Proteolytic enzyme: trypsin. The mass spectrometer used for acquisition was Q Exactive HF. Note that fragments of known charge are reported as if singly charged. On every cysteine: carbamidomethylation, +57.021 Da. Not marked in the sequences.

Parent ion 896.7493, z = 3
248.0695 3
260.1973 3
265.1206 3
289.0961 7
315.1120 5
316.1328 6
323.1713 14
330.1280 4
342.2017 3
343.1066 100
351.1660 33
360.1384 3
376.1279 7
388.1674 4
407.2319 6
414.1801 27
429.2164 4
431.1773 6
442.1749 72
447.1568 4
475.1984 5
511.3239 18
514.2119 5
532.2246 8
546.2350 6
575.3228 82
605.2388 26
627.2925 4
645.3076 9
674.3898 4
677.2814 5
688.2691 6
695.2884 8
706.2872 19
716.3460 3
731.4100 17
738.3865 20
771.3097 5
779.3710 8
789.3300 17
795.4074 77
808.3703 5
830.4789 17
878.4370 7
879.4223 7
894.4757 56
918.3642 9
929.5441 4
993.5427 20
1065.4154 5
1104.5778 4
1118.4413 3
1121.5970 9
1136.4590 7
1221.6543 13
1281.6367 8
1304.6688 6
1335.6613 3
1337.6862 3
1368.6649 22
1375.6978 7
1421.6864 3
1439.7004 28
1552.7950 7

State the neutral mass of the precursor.
(m/z − 1.00728) × 3 = 2687.226 Da.

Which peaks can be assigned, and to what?
260.1973 (y2 +IK) | 407.2319 (y3 +M[Oxidation]) | 575.3228 (y5 +PA) | 738.3865 (y6 +Y) | 795.4074 (y7 +G) | 894.4757 (y8 +V) | 993.5427 (y9 +V) | 1121.5970 (y10 +Q) | 1281.6367 (y11 +C) | 1368.6649 (y12 +S) | 1439.7004 (y13 +A) | 1552.7950 (y14 +I) | 343.1066 (b3 +[Gln->pyro-Glu]-QAC) | 442.1749 (b4 +V) | 605.2388 (b5 +Y) | 706.2872 (b6 +T) | 1065.4154 (b9 +TEE) | 1136.4590 (b10 +A) | 511.3239 (y5-CH4SO) | 674.3898 (y6-CH4SO) | 731.4100 (y7-CH4SO) | 830.4789 (y8-CH4SO) | 929.5441 (y9-CH4SO) | 1104.5778 (y10-NH3) | 1304.6688 (y12-CH4SO) | 1375.6978 (y13-CH4SO) | 1421.6864 (y13-H2O) | 688.2691 (b6-H2O) | 789.3300 (b7-H2O) | 918.3642 (b8-H2O) | 1118.4413 (b10-H2O) | 315.1120 (a3) | 414.1801 (a4) | 248.0695 (SC internal) | 265.1206 (YT internal) | 289.0961 (CQ internal) | 316.1328 (PAM[Oxidation] internal) | 330.1280 (EEA internal) | 360.1384 (TEE internal) | 376.1279 (SCQ internal) | 388.1674 (CQV internal) | 429.2164 (PAM[Oxidation]I internal) | 431.1773 (TEEA internal) | 475.1984 (SCQV internal)

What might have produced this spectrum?
[Gln->pyro-Glu]-QACVYTTEEAIASCQVVGYPAM[Oxidation]IK
Reliability: 99%